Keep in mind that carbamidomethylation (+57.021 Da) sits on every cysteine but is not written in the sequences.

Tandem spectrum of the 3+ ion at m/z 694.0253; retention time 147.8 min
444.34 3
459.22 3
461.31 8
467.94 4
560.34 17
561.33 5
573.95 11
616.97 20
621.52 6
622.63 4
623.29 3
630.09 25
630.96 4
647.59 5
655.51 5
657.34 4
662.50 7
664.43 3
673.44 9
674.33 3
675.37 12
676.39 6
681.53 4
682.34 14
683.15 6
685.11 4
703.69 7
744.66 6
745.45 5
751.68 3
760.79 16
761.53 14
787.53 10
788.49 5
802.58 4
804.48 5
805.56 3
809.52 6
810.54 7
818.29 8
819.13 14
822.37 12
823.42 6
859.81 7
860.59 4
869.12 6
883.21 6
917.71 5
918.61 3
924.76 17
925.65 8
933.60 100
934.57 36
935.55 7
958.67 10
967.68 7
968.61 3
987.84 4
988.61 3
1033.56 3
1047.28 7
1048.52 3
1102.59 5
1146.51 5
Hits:
- TLEDN[Deamidated]TFPQVFNIVNTVK: fairly confident
PTMs: deamidation on N5
Calculated monoisotopic mass: 2079.0524 Da
Error: +0.8 ppm
Matched intensity: 55%
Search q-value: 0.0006
Order taken from the database: T1-L2, N5-T6, P8-Q9, N15-K18
Fragment ions: y16++ (933.60), y8+ (934.57), y11++ (630.09), y5+ (560.34), b13++ (760.79), b7+ (822.37), b6+ (675.37), b10++ (573.95), y7+ (787.53), b17-H2O++ (958.67), y6+ (673.44), y4+ (461.31), y8+ iso1 (935.55), y15++ (869.12), b6+ iso1 (676.39), b7+ iso1 (823.42), y7+ iso1 (788.49), b10+ (1146.51), y5+ iso1 (561.33), y6+ iso1 (674.33), y9+ (1033.56), b4+ (459.22)

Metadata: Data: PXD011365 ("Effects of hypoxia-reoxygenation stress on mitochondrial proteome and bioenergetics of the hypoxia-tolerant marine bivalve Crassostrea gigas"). Species: Magallana gigas. Conditions of this sample: material: gill mitochondria; extract: phosphoprotein-enriched mitochondrial proteins. Proteolytic enzyme: trypsin. Dissociation method: CID. Fragment m/z values are accurate only to about 0.5.